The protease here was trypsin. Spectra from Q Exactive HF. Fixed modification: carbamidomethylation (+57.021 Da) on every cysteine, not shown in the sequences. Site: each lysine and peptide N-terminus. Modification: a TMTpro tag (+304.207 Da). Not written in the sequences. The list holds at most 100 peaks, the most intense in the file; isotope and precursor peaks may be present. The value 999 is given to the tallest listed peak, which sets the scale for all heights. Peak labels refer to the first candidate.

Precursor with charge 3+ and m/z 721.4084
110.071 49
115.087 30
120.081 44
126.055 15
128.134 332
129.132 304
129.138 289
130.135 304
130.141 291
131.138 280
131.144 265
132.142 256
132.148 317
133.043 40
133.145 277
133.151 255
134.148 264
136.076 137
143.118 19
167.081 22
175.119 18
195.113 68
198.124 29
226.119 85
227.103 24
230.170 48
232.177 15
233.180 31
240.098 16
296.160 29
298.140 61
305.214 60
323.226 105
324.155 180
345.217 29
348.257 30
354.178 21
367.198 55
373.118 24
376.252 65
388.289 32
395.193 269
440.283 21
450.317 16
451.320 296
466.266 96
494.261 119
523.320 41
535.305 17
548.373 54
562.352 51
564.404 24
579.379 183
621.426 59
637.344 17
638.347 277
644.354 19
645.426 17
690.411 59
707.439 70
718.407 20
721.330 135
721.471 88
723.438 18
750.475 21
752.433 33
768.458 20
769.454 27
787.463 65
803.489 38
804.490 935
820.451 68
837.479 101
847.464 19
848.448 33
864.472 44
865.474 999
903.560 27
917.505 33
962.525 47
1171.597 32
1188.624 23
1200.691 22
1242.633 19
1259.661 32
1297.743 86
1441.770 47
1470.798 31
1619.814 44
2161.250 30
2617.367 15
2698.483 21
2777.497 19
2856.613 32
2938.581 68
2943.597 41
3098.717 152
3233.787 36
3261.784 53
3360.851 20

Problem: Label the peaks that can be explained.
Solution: imm. F at 120.081, reporter at 128.134, reporter at 129.132, reporter at 129.138, reporter at 130.135, reporter at 130.141, reporter at 131.138, reporter at 131.144, reporter at 132.142, reporter at 132.148, reporter at 133.145, reporter at 133.151, reporter at 134.148, int. PP at 195.113, int. PQ-CO at 198.124, int. PQ at 226.119, int. PE at 227.103, int. PEA at 298.140, whole tag at 305.214, int. PPE at 324.155, a_1 at 348.257, int. PQQ at 354.178, b_1 at 376.252, int. PPEA at 395.193, y_1 at 451.320, int. PPEAV at 494.261, b_2 at 523.320, y_2-NH3 at 562.352, y_2 at 579.379, b_3 at 638.347, y_3-NH3 at 690.411, y_3 at 707.439, y_4-NH3 at 787.463, y_4 at 804.490, y_12 2+ at 820.451, a_5 at 837.479, b_5-H2O at 847.464, b_5-NH3 at 848.448, b_5 at 865.474, y_5 at 903.560, b_6 at 962.525, b_8-NH3 at 1171.597, b_8 at 1188.624, y_8 at 1200.691, b_9-NH3 at 1242.633, b_9 at 1259.661, y_9 at 1297.743

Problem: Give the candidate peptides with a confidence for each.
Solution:
  AFDLNPPEAVPQQK | 0.99

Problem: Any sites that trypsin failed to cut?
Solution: No missed cleavages.

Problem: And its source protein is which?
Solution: Phosphoglucomutase 2 (Pgm2, F7FLB2), residues 300 to 313.

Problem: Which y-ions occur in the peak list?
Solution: y1, y2, y3, y4, y5, y8, y9 and y12.